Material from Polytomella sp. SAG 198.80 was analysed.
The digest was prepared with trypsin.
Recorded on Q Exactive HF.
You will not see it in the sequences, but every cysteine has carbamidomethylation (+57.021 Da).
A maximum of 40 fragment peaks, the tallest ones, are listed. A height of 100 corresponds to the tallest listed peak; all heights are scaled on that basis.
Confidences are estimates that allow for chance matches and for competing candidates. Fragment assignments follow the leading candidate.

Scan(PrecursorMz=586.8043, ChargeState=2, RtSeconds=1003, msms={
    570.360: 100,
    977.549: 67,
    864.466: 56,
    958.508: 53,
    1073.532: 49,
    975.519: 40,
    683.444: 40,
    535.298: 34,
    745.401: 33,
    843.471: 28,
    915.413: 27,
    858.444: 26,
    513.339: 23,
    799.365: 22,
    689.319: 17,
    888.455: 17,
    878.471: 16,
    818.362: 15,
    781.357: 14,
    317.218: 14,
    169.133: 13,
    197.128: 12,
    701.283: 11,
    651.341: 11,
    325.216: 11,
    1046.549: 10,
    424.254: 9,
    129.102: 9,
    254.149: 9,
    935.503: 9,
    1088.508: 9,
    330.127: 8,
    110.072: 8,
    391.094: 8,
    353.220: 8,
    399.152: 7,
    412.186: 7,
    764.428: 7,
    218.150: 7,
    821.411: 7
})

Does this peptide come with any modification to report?
Nope.

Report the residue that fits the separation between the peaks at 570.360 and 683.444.
A residue mass of 113.084, that of leucine or isoleucine (L/I), matches the observed gap of 113.084.

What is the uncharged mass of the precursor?
1171.594 Da, the result of (m/z minus 1.00728) times 2.

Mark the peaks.
y2+ +AK 218.150
y3+ +V 317.218
y5+ +PV 513.339
y6+ +G 570.360
y7+ +I 683.444
y8+ +C 843.471
y9+ +D 958.508
y10+ +D 1073.532
b3+ +VDD 330.127
y1-H2O+ 129.102
int. GPV 254.149
int. GPVV 353.220
int. DDC 391.094

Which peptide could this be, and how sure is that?
1. VDDCIGPVVAK - 99%

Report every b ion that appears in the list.
b3.

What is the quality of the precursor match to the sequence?
We calculate m/z 586.8026, so the error is +2.8 ppm.

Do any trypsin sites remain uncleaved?
No.

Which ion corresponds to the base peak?
That's y6+ at m/z 570.360, in other words the last 6 residues (GPVVAK), charge 1+.